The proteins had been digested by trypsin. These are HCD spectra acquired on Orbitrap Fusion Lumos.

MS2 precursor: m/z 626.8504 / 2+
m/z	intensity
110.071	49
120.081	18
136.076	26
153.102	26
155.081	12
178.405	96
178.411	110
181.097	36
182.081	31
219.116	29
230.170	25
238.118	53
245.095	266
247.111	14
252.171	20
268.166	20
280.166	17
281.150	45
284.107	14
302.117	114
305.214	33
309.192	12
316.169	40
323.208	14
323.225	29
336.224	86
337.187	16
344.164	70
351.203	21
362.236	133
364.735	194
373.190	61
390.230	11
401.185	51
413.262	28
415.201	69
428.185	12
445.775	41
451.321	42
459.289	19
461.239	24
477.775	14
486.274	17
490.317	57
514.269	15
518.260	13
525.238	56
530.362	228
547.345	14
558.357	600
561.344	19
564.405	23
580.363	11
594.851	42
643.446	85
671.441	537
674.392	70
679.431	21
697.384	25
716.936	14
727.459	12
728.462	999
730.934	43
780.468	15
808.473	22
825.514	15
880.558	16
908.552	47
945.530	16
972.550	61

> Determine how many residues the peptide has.
9 residues long.

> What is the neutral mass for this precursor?
The m/z less the proton mass (1.00728), all multiplied by 2, is 1251.686 Da.

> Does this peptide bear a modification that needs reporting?
Yes, this peptide has a TMTpro tag on the N-terminus and oxidation on M7.

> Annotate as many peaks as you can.
728.462 (b5); 558.357 (b3); 671.441 (b4); 245.095 (int. PM[+15.9949]); 530.362 (a3); 362.236 (b1); 302.117 (int. GPM[+15.9949]); 643.446 (a4); 344.164 (int. PM[+15.9949]V); 415.201 (int. LGPM[+15.9949]); 972.550 (b7); 525.238 (y4); 401.185 (int. GPM[+15.9949]V); 908.552 (b7-CH4SO); 281.150 (y2); 594.851 (prec-CH4SO^2); 305.214 (whole tag); 182.081 (y1); 219.116 (int. M[+15.9949]V-CO); 136.076 (immonium Y); 461.239 (y4-CH4SO); 268.166 (int. LGP); 459.289 (b2); 825.514 (b6); 247.111 (int. M[+15.9949]V); 518.260 (y5-CH4SO); 428.185 (y3); 155.081 (int. GP)

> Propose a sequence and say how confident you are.
[+304.2071]-GPVLGPM[+15.9949]VY
Confidence: 0.99

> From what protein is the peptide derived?
Ribonuclease H2 subunit A (RNASEH2A, O75792), residues 39 to 47.

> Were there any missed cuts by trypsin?
Zero.